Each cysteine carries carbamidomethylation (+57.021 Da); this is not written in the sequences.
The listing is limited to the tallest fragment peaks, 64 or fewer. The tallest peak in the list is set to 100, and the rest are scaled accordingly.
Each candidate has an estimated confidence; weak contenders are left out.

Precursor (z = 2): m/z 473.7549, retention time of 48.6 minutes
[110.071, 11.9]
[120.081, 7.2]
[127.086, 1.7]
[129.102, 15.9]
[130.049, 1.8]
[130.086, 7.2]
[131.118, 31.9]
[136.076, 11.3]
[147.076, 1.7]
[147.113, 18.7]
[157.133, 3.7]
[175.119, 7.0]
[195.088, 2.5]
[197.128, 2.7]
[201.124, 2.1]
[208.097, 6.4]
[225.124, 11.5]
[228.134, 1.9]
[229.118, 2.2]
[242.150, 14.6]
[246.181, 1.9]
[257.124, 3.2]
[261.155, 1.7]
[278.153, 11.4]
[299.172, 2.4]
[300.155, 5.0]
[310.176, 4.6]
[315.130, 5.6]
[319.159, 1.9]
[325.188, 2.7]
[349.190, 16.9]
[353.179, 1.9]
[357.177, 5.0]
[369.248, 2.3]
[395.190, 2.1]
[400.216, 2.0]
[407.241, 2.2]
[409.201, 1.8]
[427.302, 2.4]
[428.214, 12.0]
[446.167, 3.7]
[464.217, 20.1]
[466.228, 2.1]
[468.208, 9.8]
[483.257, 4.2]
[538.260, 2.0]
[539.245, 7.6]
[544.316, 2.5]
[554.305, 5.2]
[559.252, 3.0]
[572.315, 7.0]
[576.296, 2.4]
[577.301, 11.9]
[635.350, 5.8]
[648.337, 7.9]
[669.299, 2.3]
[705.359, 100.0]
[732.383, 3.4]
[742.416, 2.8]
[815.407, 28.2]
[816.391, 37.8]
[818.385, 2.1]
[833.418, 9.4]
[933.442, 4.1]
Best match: LQGALDAMK, 99%
Molecular formula: C40H71N11O13S; Theoretical neutral mass: 945.4954 Da; Error: -0.1 ppm; Bonds covered: 8 of 8; Neutral mass: 945.495 Da
What each peak is: y1-H2O 129.102; y1-NH3 130.086; y1 147.113; internal-LD-CO 201.124; b2-NH3 225.124; internal-LD 229.118; b2 242.150; internal-QGA 257.124; y2 278.153; b3 299.172; internal-ALD 300.155; y3 349.190; y7(2+) 353.179; internal-GALD 357.177; y4 464.217; y5 577.301; y6 648.337; y7 705.359; y8-H2O 815.407; y8-NH3 816.391; y8 833.418

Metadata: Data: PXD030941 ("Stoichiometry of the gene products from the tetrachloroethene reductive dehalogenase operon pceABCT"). Proteolysis: trypsin. Recorded on Orbitrap Exploris 480.